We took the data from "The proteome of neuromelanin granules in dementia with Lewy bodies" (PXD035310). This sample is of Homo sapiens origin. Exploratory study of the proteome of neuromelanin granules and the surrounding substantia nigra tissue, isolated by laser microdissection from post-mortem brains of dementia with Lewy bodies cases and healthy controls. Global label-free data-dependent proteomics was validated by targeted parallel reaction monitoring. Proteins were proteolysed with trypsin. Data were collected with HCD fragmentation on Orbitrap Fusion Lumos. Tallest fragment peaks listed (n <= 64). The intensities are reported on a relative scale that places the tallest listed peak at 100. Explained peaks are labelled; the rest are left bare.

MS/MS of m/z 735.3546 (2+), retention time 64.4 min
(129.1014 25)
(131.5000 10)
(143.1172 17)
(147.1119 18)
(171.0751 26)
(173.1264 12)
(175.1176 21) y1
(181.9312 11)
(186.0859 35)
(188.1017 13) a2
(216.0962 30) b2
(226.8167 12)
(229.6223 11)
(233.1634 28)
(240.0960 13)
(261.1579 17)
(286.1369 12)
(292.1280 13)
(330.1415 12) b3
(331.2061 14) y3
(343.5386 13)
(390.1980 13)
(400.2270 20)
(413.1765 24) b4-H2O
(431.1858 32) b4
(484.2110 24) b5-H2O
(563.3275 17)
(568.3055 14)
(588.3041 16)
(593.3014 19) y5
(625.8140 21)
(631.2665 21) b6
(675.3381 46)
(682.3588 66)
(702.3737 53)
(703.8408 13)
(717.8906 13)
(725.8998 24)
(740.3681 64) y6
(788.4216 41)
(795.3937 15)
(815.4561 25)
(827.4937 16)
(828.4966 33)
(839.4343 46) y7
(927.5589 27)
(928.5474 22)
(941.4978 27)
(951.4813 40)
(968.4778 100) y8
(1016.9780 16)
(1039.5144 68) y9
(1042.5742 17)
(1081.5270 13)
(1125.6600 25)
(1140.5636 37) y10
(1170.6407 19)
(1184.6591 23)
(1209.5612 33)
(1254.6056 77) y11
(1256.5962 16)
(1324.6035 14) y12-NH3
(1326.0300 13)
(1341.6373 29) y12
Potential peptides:
  [Carbamidomethyl]-ASNTAEVFFDGVR | 0.85
Modified residues: carbamidomethylation on the N-terminus | Elemental formula: C64H96N18O22 | Matched intensity: 39% | Cleavages seen: 10 of 12 | Organism: Homo sapiens | Measured neutral mass: 1468.695 Da | Residues whose order the peaks leave open: F9-D10, G11-V12